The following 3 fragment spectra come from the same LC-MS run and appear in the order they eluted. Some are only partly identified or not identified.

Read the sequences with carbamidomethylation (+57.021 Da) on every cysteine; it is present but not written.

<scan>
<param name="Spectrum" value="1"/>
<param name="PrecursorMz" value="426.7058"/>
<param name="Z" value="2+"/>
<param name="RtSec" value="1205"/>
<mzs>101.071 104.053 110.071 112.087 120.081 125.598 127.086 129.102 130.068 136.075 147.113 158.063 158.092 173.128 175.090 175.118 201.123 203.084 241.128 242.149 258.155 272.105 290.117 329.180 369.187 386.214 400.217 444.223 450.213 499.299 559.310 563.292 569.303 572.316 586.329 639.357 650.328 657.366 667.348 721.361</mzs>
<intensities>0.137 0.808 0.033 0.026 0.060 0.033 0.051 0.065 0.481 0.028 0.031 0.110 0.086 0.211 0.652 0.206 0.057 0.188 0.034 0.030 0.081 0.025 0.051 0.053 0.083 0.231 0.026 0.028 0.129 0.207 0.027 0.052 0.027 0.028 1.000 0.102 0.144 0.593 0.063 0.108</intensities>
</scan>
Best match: MASLQM(ox)R
Assignment confidence: almost certain
Calculated monoisotopic mass: 851.3993 Da | Explained intensity: 75% | Backbone bonds with an ion: 5 of 6 | Taxon: Homo sapiens | Order not fixed by the main ion series: Q5-M6
Assignments: 101.071: Q immonium, 104.053: M immonium, 112.087: R-NH3 immonium, 158.092: y1-NH3, 175.090: a2, 175.118: y1, 203.084: b2, 258.155: y2-CH4SO, 272.105: b3-H2O, 290.117: b3, 329.180: internal SLQ, 386.214: y3-CH4SO, 400.217: internal ASLQ, 450.213: y3, 499.299: y4-CH4SO, 563.292: y4, 586.329: y5-CH4SO, 650.328: y5, 657.366: y6-CH4SO, 721.361: y6

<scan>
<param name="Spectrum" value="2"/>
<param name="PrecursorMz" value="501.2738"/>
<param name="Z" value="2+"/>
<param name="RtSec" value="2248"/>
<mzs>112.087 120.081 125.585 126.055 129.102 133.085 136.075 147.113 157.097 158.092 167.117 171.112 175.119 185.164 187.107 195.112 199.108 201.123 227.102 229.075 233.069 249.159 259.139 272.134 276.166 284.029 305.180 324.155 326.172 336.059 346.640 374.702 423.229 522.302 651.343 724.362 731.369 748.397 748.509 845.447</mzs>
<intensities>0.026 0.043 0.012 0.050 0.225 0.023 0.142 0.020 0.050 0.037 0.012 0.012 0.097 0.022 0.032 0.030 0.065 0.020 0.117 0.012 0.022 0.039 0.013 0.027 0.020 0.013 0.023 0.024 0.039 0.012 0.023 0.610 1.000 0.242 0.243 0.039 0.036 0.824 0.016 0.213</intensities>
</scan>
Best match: GVPPEVFTR
Assignment confidence: almost certain
Calculated monoisotopic mass: 1000.5342 Da | Explained intensity: 66% | Backbone bonds with an ion: 6 of 8 | Taxon: Homo sapiens | Order not fixed by the main ion series: G1-V2, V6-F7
Assignments: 112.087: R-NH3 immonium, 120.081: F immonium, 129.102: a2, 157.097: b2, 158.092: y1-NH3, 167.117: internal PP-CO, 175.119: y1, 195.112: internal PP, 199.108: internal PE-CO, 227.102: internal PE, 259.139: y2-NH3, 276.166: y2, 324.155: internal PPE, 326.172: y5++, 374.702: y6++, 522.302: y4, 651.343: y5, 731.369: y6-NH3, 748.397: y6, 845.447: y7

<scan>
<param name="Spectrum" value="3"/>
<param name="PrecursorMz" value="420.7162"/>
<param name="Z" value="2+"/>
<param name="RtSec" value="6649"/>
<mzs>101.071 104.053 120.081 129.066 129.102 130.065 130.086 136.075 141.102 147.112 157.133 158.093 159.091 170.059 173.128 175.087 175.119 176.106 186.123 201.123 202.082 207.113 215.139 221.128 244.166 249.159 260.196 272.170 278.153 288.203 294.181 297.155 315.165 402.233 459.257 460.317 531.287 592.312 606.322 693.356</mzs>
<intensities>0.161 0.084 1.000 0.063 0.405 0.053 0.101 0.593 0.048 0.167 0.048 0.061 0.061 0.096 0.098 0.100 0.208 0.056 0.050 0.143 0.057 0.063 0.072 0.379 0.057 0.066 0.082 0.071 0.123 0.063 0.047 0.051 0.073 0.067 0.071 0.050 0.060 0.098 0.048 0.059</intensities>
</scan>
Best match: TFNSIMK
Assignment confidence: more likely than not
Assignments: 104.053: M immonium, 120.081: F immonium, 129.102: y1-H2O, 130.086: y1-NH3, 147.112: y1, 221.128: a2, 278.153: y2, 297.155: internal NSI-H2O, 315.165: internal NSI, 592.312: y5

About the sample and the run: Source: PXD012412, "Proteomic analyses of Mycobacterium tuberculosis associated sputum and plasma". The study's record names Mycobacterium tuberculosis and Homo sapiens. The sample: extract: FASP tryptic digest. The enzyme used for digestion was trypsin. Peptides were fragmented with HCD and the spectra were recorded on Q Exactive.